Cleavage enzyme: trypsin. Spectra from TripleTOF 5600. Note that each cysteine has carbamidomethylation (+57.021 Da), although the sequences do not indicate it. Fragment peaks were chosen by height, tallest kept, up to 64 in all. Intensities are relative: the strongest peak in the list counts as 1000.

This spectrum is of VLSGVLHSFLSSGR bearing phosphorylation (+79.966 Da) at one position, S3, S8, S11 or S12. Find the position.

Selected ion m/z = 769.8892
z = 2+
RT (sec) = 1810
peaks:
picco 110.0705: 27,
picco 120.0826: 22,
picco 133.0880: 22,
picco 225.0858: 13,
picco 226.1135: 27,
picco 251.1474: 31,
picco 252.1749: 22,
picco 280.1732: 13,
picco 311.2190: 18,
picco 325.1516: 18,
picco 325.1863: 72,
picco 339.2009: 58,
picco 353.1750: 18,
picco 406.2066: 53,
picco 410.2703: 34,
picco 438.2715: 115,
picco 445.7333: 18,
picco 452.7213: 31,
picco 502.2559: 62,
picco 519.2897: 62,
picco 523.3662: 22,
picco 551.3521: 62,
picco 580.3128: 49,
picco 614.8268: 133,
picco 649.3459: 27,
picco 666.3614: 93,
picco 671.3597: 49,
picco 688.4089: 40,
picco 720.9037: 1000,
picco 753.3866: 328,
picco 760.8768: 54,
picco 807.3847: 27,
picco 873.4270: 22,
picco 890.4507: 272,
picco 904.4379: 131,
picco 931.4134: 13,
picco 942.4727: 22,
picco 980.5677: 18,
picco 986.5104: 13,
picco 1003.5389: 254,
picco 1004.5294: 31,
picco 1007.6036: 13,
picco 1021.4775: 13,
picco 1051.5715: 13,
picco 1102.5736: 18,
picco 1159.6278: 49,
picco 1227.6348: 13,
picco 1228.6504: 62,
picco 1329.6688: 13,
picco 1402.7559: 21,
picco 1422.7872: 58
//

S3 bears the modification, and the peptide is VLS(+79.97)GVLHSFLSSGR. It is S3, and not S8, that fits y7 at 753.3866, y8 at 890.4507 and y9 at 1003.5389. Modification at S3 explains y7 at 753.3866, y8 at 890.4507 and y9 at 1003.5389; modification at S11 does not. S3, not S12, is consistent with y7 at 753.3866, y8 at 890.4507 and y9 at 1003.5389.

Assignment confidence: 0.99
Explained peaks: immonium H at 110.0705, immonium F at 120.0826, b4-98 at 339.2009, y4 at 406.2066, b5-98 at 438.2715, y8^2 at 445.7333, y5 at 519.2897, b6-98 at 551.3521, y11^2 at 580.3128, y12-98^2 at 614.8268, y6 at 666.3614, b7-98 at 688.4089, prec-98^2 at 720.9037, y7 at 753.3866, b8 at 873.4270, y8 at 890.4507, y9-17 at 986.5104, y9 at 1003.5389, y11 at 1159.6278, y12-98 at 1228.6504